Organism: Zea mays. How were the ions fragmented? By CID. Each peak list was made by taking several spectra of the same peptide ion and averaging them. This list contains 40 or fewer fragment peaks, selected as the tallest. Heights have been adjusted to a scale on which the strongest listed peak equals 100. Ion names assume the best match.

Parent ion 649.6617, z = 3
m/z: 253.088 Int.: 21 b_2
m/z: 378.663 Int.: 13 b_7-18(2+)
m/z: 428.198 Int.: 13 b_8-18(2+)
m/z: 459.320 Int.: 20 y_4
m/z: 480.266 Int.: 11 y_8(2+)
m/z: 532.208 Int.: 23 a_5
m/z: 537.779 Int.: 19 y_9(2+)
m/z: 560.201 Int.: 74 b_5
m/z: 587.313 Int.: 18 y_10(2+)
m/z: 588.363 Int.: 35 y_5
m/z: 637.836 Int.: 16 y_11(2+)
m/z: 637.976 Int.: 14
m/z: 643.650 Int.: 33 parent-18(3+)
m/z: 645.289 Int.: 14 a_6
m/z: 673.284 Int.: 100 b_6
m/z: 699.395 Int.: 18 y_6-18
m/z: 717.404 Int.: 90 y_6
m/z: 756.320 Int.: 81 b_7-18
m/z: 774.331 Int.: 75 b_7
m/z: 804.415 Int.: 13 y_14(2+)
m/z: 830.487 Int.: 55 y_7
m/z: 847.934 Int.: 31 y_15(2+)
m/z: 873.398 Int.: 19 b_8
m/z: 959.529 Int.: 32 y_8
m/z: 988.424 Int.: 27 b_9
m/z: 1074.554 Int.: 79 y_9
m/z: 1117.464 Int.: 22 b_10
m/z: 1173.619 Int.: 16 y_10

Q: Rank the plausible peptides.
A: DHSGYITVDELEEALKK (prob. 0.99)

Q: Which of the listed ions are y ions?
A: y4, y5, y6, y7, y8, y9, y10, y11, y14 and y15.